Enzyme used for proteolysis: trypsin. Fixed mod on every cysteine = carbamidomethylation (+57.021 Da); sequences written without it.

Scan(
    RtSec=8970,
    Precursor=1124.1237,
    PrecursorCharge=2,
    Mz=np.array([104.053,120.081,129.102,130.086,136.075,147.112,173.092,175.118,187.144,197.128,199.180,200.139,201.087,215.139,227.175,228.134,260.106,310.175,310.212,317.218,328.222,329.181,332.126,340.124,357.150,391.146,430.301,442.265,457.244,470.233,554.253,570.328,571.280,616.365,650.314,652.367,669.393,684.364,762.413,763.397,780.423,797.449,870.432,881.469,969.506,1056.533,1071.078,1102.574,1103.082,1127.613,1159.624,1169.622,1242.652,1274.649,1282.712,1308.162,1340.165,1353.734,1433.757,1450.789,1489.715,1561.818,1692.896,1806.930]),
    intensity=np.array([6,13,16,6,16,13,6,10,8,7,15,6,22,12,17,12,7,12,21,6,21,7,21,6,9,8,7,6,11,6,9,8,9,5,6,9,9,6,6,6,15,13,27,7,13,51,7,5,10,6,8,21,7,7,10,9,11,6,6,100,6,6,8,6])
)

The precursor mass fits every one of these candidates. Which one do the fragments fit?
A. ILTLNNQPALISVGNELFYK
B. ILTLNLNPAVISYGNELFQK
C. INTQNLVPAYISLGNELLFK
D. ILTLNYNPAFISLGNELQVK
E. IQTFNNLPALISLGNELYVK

A = ILTLNNQPALISVGNELFYK.

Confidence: secure
Fragment ions:
ion	m/z
imm(F)	120.081
y1-H2O	129.102
y1-NH3	130.086
imm(Y)	136.075
y1	147.112
internal LT-CO	187.144
internal LT-H2O	197.128
a2	199.180
internal LN-CO	200.139
internal LT	215.139
b2	227.175
internal LN	228.134
y2	310.175
b3-H2O	310.212
b3	328.222
internal TLN	329.181
internal NNQ	357.150
internal LTLN	442.265
y3	457.244
internal LNNQ	470.233
y4	570.328
b6-NH3	652.367
b6	669.393
b7-NH3	780.423
b7	797.449
y7	870.432
y8	969.506
y9	1056.533
y10	1169.622
y11	1282.712
y12	1353.734
y13-NH3	1433.757
y13	1450.789
y14-NH3	1561.818
y15	1692.896
y16	1806.930